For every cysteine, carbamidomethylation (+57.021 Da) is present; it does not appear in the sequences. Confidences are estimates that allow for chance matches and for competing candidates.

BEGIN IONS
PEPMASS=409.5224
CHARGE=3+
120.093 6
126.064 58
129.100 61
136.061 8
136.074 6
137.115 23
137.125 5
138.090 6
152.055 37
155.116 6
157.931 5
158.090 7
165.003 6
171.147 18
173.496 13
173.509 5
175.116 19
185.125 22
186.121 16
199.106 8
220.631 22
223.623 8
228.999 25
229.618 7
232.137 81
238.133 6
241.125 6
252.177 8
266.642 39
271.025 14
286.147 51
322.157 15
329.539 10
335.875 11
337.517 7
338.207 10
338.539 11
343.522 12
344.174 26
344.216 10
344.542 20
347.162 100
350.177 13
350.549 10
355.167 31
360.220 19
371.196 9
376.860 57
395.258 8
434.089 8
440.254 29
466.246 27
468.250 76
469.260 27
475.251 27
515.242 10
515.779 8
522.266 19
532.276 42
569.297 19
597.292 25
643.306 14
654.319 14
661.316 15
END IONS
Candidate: RES(+79.97)IEGKDGR
Est. probability: 0.99
Monoisotopic mass: 1225.5452 Da
Bonds covered: 7 of 9
From protein: Lysine-specific demethylase 3B (KDM3B, Q7LBC6)
Taxon: Homo sapiens
Order not fixed by the main ion series: R1-E2, S3-I4
Fragment ions:
347.162: y_3
232.137: y_2
468.250: b_4-H3PO4
376.860: precursor-H3PO4(3+)
286.147: b_2
532.276: y_5
266.642: y_5(2+)
355.167: b_3-H3PO4
475.251: y_4
469.260: b_4-H3PO4 13C
597.292: b_5-H3PO4
175.116: y_1
186.121: int GK
322.157: y_6-H2O(2+)
661.316: y_6
643.306: y_6-H2O
158.090: y_1-NH3
229.618: y_4-NH3(2+)
238.133: y_4(2+)

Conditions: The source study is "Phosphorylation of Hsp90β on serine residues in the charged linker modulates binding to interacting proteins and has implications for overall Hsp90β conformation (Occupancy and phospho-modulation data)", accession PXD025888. The sample was sourced from Homo sapiens. What were the spectra measured on? Orbitrap Fusion.